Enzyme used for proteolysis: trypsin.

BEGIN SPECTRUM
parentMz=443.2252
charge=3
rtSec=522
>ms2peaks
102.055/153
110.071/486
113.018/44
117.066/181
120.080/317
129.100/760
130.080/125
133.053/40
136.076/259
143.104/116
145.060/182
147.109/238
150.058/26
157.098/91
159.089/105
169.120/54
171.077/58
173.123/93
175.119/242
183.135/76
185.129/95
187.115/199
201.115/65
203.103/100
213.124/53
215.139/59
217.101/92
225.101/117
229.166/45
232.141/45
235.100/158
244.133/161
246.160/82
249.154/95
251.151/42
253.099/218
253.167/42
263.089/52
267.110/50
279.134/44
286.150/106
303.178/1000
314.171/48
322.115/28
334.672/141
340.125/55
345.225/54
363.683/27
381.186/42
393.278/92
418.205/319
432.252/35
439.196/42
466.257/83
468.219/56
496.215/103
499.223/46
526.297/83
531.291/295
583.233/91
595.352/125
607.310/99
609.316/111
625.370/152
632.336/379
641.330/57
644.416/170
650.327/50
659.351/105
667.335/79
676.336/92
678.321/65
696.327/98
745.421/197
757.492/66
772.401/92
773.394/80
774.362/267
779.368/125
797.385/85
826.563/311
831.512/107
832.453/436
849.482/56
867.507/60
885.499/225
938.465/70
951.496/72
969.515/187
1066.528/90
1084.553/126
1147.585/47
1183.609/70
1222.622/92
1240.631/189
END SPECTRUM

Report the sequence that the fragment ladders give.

The precursor ion (m/z 443.2252, charge 3+) has a neutral mass of 1326.654 Da.

y ions read from the C-terminal end; the starting point is water plus a proton (19.018):
y1 175.119: +156.101 = R
y2 303.178: +128.059 = Q
y3 418.205: +115.027 = D
y4 531.291: +113.086 = L/I
y5 632.336: +101.045 = T
y6 745.421: +113.085 = L/I
y7 832.453: +87.032 = S
y8 969.515: +137.062 = H
y9 1084.553: +115.038 = D
y10 1183.609: +99.056 = V
y11 1240.631: +57.022 = G
From the end of the y ladder to the whole peptide (MH+): 87.03 = S

b ions: N-terminus first, starting mass one proton (1.007):
b2 145.060: +144.053 = a gap (could be G + S, in either order)
b3 244.133: +99.073 = V
b5 496.215: +252.082 = a gap (could be D + H, in either order)
b7 696.327: +200.112 = a gap (could be L/I + S, or T + V, in either order)
b8 797.385: +101.058 = T

The matching peptide is SGVDHSLTLDQR; 1326.653 Da is its calculated mass. The masses do not tell L from I, so that choice is not read from the ladders.

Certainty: confident, 99%
Peak annotations: H immonium = 110.071, a2 = 117.066, b2 = 145.060, GV internal = 157.098, y1 = 175.119, LT internal = 215.139, HS internal = 225.101, b3 = 244.133, y2-NH3 = 286.150, y2 = 303.178, DHS-H2O internal = 322.115, DHS internal = 340.125, y3 = 418.205, VDHS internal = 439.196, a5 = 468.219, b5 = 496.215, y4 = 531.291, y5 = 632.336, b7-H2O = 678.321, b7 = 696.327, y6 = 745.421, b8-H2O = 779.368, b8 = 797.385, y7 = 832.453, y8-H2O = 951.496, y8 = 969.515, y9-H2O = 1066.528, y9 = 1084.553, y10 = 1183.609, y11-H2O = 1222.622, y11 = 1240.631